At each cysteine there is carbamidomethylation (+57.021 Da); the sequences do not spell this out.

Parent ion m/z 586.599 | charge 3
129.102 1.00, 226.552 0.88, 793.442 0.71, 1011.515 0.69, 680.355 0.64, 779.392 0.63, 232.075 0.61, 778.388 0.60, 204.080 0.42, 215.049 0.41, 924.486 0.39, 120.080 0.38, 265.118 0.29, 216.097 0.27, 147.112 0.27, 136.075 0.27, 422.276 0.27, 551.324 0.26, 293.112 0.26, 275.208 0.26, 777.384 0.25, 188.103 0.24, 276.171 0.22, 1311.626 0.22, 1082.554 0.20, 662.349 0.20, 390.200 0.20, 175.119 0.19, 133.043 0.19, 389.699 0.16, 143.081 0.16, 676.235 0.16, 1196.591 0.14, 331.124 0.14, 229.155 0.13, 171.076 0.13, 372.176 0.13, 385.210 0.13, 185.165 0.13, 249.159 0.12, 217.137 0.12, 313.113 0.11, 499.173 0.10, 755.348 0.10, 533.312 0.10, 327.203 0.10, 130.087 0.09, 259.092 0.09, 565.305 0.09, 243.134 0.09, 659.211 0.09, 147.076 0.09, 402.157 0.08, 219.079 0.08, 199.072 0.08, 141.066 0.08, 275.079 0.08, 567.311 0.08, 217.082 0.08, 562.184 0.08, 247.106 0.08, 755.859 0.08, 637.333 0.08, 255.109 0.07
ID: ACNTDNASMIEEFKK 0.99
Calculated mass: 1756.7760 Da | Explained intensity: 60% | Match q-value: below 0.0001 | Protein match: Aspartate/tyrosine/aromatic aminotransferase (Ferpe_1083, H9UCE5) | Location: 276-290 | Neutral mass: 1756.775 Da | Peptide ends: one end was not made by the enzyme | Order not fixed by the main ion series: A1-C2, N3-T4
Peak annotations: y1-H2O at 129.10, y6 at 793.44, y8 at 1011.52, y5 at 680.36, b2 at 232.08, a2 at 204.08, y7 at 924.49, Imm-F at 120.08, internal NT at 216.10, y1 at 147.11, y3 at 422.28, y4 at 551.32, y2 at 275.21, internal NT-CO at 188.10, internal FK at 276.17, y11 at 1311.63, y9 at 1082.55, y5-H2O at 662.35, Imm-C(cam) at 133.04, b6 at 676.24, y10 at 1196.59, internal NTD at 331.12, internal IEE at 372.18, internal NTD-H2O at 313.11, y13-NH3^2 at 755.35, y4-H2O at 533.31, y1-NH3 at 130.09, internal EE at 259.09, internal IE at 243.13, b6-NH3 at 659.21, internal SM at 219.08, internal TD-H2O at 199.07, internal CN at 275.08, internal TD at 217.08

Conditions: In terms of species, the sample is from Fervidobacterium pennivorans DSM 9078. Conditions of this sample: strain: DSM 9078; genome: CP003260. Peptides were generated by digestion with trypsin. Mass spectrometer: Orbitrap Exploris 480.